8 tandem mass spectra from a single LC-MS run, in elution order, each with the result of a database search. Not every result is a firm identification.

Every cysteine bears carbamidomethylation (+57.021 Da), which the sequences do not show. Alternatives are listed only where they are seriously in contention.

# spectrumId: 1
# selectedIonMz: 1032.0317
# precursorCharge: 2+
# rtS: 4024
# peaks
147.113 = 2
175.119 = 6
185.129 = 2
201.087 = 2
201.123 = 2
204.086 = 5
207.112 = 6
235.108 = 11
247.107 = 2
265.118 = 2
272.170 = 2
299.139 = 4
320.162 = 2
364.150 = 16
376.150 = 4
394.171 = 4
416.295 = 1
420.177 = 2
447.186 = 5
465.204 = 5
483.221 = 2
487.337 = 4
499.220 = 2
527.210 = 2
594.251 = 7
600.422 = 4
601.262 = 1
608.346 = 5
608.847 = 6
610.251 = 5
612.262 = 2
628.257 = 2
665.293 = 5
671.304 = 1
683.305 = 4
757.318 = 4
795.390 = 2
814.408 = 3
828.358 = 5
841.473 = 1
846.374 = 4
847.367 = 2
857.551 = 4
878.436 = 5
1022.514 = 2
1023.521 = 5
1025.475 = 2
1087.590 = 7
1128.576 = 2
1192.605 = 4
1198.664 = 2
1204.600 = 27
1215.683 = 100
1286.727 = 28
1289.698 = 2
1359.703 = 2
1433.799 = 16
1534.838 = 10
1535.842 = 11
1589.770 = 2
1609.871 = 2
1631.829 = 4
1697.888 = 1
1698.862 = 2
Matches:
1. YAEYTFAPCTGTVLALRK with an M+2 precursor (prob. 0.99)
Chemical formula: C94H145N23O27S
Taxon: Nasonia vitripennis
Neutral mass: 2062.049 Da (M+2 peak)
Explained peaks:
  1215.68 y11
  1286.73 y12
  364.15 b3
  1433.80 y13
  235.11 b2
  1535.84 y14 13C
  1534.84 y14
  207.11 a2
  608.85 y11++ 13C
  828.36 b7-H2O
  608.35 y11++
  610.25 b5-H2O
  487.34 y4
  846.37 b7
  857.55 y8
  757.32 b6-H2O
  600.42 y5
  201.09 int. AE
  1022.51 prec-NH3++
  1198.66 y11-NH3
  628.26 b5
  499.22 a4
  483.22 int. YTFA
  147.11 y1
  265.12 int. YT
  247.11 int. YT-H2O
  320.16 int. TFA
  185.13 int. LA
  527.21 b4
  201.12 int. TV
  1697.89 y15
  416.30 y3

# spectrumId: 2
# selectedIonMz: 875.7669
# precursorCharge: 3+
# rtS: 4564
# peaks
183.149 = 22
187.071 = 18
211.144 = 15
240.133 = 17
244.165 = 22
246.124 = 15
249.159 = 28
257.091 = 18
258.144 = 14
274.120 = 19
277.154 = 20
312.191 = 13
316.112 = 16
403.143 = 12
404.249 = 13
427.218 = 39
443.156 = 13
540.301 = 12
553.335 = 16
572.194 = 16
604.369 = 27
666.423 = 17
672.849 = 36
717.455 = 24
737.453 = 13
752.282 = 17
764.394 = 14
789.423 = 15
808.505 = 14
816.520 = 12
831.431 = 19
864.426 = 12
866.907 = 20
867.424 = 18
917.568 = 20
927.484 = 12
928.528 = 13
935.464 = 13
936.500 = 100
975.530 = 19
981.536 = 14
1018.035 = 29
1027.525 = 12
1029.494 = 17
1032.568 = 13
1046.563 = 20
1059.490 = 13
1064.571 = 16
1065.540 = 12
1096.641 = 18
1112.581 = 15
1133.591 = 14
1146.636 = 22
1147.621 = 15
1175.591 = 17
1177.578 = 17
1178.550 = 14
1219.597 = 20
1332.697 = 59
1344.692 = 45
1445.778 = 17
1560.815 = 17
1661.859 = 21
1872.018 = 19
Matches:
1. WSGEEYPITDIGENDTVLSLKEK with an M+2 precursor (prob. 0.99)
Chemical formula: C116H179N27O42
Taxon: Nasonia vitripennis
Neutral mass: 2624.279 Da (M+2 peak)
Explained peaks:
  936.50 y17++
  1332.70 y12
  427.22 int. PITD
  1018.04 y18++
  604.37 y5
  717.46 y6
  1146.64 y10
  1661.86 y15
  917.57 y8
  1872.02 y17
  831.43 y15++
  274.12 b2
  1445.78 y13
  752.28 b6
  1175.59 y21++
  1560.82 y14
  316.11 int. GEE
  246.12 a2
  258.14 y2-H2O
  312.19 int. PIT
  404.25 y3
  403.14 int. SGEE
  816.52 y7
  927.48 y17-H2O++
  540.30 int. PITDI

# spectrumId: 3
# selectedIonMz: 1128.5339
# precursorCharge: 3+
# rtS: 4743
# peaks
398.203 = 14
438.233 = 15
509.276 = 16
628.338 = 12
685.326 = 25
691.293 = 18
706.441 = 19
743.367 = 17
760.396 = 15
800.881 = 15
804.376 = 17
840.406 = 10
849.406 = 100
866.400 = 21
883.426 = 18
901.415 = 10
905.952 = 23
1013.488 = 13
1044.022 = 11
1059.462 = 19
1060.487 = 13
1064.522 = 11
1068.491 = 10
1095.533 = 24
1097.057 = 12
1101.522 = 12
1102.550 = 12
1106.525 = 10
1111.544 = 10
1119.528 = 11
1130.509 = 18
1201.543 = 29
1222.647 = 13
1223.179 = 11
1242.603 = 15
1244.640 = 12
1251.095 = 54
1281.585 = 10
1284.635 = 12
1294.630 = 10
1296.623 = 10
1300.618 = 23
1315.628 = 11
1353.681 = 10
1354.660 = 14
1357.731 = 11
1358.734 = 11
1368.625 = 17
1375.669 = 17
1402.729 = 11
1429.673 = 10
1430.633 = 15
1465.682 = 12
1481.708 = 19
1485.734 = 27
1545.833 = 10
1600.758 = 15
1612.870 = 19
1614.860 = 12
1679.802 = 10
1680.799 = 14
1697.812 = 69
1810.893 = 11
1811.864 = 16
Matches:
1. GLLGNANNEPSDDYILPN(+0.98)GKVAASATDFGNGYK (prob. 0.90)
Chemical formula: C147H223N39O53
Taxon: Nasonia vitripennis
Neutral mass: 3382.580 Da
Explained peaks:
  849.41 y17++
  1697.81 y17
  1251.10 y24++
  1201.54 y12
  1485.73 y15
  685.33 y6
  905.95 y18++
  1300.62 y13
  866.40 b9-NH3
  1059.46 y10
  1130.51 y11
  691.29 int. PSDDYI
  883.43 b9
  743.37 y15++
  509.28 b6-NH3
  1600.76 y16
  438.23 b5-NH3
  800.88 y16++
  398.20 int. PN(+0.98)GK
  1680.80 y17-NH3
  1101.52 y21++
  1044.02 y20++
  1810.89 y18
  1315.63 y25++
  1429.67 y27++
  901.42 y8
  1679.80 y17-H2O
  840.41 y17-H2O++

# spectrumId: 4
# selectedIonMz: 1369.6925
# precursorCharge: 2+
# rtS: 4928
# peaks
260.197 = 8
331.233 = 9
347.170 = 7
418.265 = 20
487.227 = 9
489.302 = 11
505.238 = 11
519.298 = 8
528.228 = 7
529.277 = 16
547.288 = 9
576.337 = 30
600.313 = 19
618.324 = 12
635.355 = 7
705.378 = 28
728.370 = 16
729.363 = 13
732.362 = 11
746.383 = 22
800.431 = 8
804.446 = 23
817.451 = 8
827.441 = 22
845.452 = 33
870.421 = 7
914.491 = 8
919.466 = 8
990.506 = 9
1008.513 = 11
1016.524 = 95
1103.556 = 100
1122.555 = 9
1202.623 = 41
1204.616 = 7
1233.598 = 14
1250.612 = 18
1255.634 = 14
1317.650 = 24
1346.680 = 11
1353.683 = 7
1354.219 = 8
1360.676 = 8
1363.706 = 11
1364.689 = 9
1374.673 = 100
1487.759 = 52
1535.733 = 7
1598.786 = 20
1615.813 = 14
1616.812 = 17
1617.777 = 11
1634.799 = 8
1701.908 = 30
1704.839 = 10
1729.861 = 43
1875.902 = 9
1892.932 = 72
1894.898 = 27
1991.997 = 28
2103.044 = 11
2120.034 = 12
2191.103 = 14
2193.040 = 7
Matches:
1. LGGTAFAQVYNQLGDVSPDVESASAIK with an M+1 precursor (prob. 0.99)
Chemical formula: C120H189N31O42
Taxon: Nasonia vitripennis
Neutral mass: 2737.370 Da (M+1 peak)
Explained peaks:
  1374.67 y14
  1103.56 y11
  1016.52 y10
  1892.93 y18
  1487.76 y15
  1729.86 y17
  1202.62 y12
  845.45 b9
  576.34 y6
  705.38 y7
  1992.00 y19
  1317.65 y13
  804.45 y8
  827.44 b9-H2O
  746.38 b8
  1598.79 y16-NH3
  418.27 y4
  600.31 b7-H2O
  1250.61 b12
  1616.81 b16-H2O
  529.28 b6-H2O
  728.37 b8-H2O
  1615.81 y16
  2191.10 y21
  1255.63 y24++
  1233.60 b12-NH3
  729.36 b8-NH3
  618.32 b7
  2120.03 y20
  1008.51 b10
  2103.04 y20-NH3
  1363.71 b13
  1617.78 b16-NH3
  1346.68 b13-NH3
  489.30 y5
  505.24 int. QVYN
  1704.84 b17-NH3
  547.29 b6
  1122.56 b11
  990.51 b10-H2O
  1875.90 y18-NH3
  331.23 y3
  1634.80 b16
  260.20 y2
  1360.68 prec-NH3++
  919.47 y9
  817.45 a9
  1535.73 b15
  347.17 int. FAQ
  528.23 int. PDVES

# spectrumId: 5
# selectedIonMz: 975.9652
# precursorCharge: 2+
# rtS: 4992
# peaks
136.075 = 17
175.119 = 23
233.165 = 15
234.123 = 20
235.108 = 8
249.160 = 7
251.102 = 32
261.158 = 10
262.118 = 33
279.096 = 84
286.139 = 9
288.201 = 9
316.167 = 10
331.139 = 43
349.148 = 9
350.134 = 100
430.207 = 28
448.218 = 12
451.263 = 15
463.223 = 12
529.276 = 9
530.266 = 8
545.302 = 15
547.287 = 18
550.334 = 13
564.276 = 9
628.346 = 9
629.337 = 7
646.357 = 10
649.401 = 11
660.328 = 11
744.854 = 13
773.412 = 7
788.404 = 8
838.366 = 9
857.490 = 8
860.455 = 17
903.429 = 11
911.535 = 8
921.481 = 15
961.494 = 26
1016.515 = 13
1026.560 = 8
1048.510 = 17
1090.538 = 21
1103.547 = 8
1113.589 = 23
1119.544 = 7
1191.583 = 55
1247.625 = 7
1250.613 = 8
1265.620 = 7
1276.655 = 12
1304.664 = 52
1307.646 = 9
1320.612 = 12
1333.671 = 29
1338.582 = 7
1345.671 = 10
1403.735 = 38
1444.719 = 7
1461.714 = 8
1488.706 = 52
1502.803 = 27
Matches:
1. DYALPAGGSAPLHDISFGY (prob. 0.90)
Chemical formula: C90H127N21O28
Neutral mass: 1949.916 Da
Explained peaks:
  350.13 b3
  279.10 b2
  1488.71 y15
  251.10 a2
  1048.51 y9
  136.08 imm. Y
  744.85 y15++
  463.22 b4
  1320.61 y13
  903.43 b10
  838.37 y7
  1250.61 b13
  1119.54 y10

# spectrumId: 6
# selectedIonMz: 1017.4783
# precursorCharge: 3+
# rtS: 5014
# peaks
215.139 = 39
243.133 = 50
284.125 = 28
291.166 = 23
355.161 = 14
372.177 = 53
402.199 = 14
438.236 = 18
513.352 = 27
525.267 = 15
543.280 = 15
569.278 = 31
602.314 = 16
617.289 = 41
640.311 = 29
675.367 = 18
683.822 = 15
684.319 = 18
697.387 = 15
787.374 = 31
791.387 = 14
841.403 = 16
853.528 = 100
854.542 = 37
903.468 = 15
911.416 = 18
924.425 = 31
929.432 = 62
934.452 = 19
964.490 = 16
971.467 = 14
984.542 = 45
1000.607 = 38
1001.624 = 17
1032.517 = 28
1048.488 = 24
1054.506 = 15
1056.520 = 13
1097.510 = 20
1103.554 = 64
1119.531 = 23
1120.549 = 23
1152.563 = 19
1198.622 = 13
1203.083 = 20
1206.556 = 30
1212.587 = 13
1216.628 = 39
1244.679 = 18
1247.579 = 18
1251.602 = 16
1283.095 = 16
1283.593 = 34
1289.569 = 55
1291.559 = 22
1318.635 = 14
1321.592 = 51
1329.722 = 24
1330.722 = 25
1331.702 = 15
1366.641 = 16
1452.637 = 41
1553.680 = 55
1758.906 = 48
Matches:
1. IEELCTGAAYCQFM(+15.99)DMLFPGSVPLKR with an M+1 precursor (prob. 0.50)
2. IEELCTGAAYCQFMDM(+15.99)LFPGSVPLKR with an M+1 precursor (prob. 0.40)
The site of the modification is ambiguous.
Taxon: Nasonia vitripennis
Neutral mass: 3049.413 Da (M+1 peak)
Explained peaks for the first candidate:
  853.53 y8
  372.18 b3
  243.13 b2
  215.14 a2
  1000.61 y9
  1283.59 y22++ 13C
  513.35 y4
  1203.08 y21++
  1152.56 y20++
  438.24 int. PGSVP
  1283.10 y22++
  971.47 y16++

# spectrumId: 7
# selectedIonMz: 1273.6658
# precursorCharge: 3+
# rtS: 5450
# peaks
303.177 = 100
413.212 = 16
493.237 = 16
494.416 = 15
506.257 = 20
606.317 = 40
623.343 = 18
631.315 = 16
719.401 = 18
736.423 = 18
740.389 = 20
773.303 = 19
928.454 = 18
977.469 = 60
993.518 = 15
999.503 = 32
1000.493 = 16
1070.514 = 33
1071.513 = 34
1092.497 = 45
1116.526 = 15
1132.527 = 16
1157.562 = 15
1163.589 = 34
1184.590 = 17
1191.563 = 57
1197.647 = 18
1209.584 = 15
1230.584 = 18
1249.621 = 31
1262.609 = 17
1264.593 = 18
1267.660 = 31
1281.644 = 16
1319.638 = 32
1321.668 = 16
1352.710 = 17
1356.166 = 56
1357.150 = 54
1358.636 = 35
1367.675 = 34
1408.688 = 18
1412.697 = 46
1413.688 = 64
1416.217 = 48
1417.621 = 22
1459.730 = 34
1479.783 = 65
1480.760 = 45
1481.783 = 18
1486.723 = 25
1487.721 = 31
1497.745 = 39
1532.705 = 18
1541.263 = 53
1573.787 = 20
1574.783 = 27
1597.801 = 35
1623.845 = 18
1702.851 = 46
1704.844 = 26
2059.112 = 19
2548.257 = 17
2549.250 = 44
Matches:
1. QVANPLLSGLLYPGLQALDEEYLKVDAQFGGVDQR with an M+2 precursor (prob. 0.90)
Chemical formula: C172H270N44O54
Neutral mass: 3817.976 Da (M+2 peak)
Explained peaks:
  303.18 y2
  977.47 y9
  1191.56 y11
  1356.17 y24++
  1541.26 y28++
  1412.70 y25++
  1702.85 y31++
  1092.50 y10
  2549.25 y23 13C
  606.32 b6-NH3
  1497.75 y27++
  1597.80 y29++
  1319.64 y12
  719.40 b7-NH3
  623.34 b6
  736.42 b7
  2548.26 y23
  493.24 b5-NH3
  631.32 y6
  1132.53 y20-NH3++
  413.21 b4

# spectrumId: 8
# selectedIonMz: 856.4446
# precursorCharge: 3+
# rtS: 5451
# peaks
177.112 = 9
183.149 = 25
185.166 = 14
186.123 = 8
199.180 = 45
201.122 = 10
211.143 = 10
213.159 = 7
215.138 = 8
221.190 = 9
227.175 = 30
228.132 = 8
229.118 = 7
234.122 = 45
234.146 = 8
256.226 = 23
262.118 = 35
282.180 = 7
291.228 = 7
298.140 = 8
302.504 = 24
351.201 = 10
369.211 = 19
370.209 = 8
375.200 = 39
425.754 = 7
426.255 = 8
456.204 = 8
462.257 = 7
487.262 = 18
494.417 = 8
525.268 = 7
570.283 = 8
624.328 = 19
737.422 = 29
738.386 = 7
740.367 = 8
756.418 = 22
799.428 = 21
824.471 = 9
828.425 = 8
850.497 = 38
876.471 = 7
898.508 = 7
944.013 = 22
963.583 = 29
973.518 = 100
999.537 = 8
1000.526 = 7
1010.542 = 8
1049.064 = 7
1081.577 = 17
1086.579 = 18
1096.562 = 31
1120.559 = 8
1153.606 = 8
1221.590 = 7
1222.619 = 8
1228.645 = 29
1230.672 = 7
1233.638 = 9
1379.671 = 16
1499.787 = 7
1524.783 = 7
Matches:
1. NFLPTQELKDFFSTVYNYVLK with an M+1 precursor (prob. 0.90)
Chemical formula: C123H180N26O34
Taxon: Nasonia vitripennis
Neutral mass: 2566.312 Da (M+1 peak)
Explained peaks:
  234.12 a2
  375.20 b3
  262.12 b2
  1096.56 y18++
  799.43 y6
  1086.58 y9
  1233.64 y10
  456.20 int. PTQE
  999.54 y8
  898.51 y7

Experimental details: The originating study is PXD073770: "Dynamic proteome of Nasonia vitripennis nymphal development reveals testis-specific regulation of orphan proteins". Species sampled: Nasonia vitripennis. Proteomic profiling of heads, legs and testes of Nasonia vitripennis males across four successive pupal stages (white, red-eyed white, bicolor, black nymph), with a focus on testis differentiation. Each tissue and stage was sampled as three independent pools of 64 wasps. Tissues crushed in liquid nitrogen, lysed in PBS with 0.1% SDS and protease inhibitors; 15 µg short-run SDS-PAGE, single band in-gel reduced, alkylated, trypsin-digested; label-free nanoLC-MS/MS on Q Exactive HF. Digestion enzyme: trypsin. What were the spectra measured on? Q Exactive HF.